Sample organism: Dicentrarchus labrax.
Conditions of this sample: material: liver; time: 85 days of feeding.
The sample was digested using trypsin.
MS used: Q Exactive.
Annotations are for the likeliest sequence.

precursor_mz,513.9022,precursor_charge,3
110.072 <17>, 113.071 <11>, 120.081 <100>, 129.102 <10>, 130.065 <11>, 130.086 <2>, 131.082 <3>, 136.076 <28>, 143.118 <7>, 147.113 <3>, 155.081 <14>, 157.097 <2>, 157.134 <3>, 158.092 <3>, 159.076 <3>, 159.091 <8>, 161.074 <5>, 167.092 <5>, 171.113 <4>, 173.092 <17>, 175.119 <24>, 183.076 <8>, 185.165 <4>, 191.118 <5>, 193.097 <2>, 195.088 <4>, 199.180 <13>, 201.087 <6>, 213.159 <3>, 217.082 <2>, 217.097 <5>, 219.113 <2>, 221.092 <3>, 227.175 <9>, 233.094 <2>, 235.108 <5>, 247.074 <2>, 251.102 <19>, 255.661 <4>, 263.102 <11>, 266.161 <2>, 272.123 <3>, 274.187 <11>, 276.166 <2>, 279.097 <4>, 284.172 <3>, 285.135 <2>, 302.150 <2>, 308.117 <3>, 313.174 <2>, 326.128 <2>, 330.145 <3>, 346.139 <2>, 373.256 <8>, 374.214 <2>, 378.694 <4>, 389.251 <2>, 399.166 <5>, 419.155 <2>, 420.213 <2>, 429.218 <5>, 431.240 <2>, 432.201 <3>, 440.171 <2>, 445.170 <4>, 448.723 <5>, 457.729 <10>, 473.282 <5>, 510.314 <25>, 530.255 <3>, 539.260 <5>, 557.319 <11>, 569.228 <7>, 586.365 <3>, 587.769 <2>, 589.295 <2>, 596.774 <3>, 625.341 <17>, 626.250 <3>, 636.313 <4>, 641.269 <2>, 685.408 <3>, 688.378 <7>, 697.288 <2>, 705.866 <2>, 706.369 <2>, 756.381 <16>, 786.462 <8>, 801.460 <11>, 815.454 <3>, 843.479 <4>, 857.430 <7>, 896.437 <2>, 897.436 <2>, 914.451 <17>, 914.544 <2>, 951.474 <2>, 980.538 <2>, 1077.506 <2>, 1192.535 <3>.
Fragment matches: immonium H = 110.072, immonium F = 120.081, internal GT-CO = 131.082, immonium Y = 136.076, y(1)-NH3 = 158.092, internal GT = 159.076, a(2) = 173.092, y(1) = 175.119, b(2)-H2O = 183.076, internal AF-CO = 191.118, internal YG-CO = 193.097, b(2) = 201.087, internal AF = 219.113, internal YG = 221.092, internal TM = 233.094, internal FD-CO = 235.108, internal MD = 247.074, internal DY-CO = 251.102, y(4)²⁺ = 255.661, internal FD = 263.102, y(2) = 274.187, internal DY = 279.097, y(5)²⁺ = 313.174, b(3)-H2O = 330.145, y(3) = 373.256, y(6)²⁺ = 378.694, y(7)-H2O²⁺ = 420.213, y(7)²⁺ = 429.218, b(4)-H2O = 445.170, y(8)-H2O²⁺ = 448.723, y(8)²⁺ = 457.729, y(4) = 510.314, y(9)-H2O²⁺ = 530.255, y(9)²⁺ = 539.260, y(10)-H2O²⁺ = 587.769, y(10)²⁺ = 596.774, y(5) = 625.341, b(5) = 626.250, y(6) = 756.381, y(7) = 857.430, y(8)-H2O = 896.437, y(8)-H2O+i = 897.436, y(8) = 914.451, y(9) = 1077.506, y(10) = 1192.535
Suggested sequence: EAFDYGTMDHVVR
Confidence in the match: 0.99
PTMs: none; Chemical formula: C67H98N18O22S; Monoisotopic mass: 1538.6824 Da; Precursor mass error: +1.6 ppm; Share of listed intensity explained: 63%; Cleavages seen: 11 of 12; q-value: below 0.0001; From protein: NAD(P) transhydrogenase, mitochondrial (nnt, A0A8P4GE10); Residues: 413-425; Taxon: Dicentrarchus labrax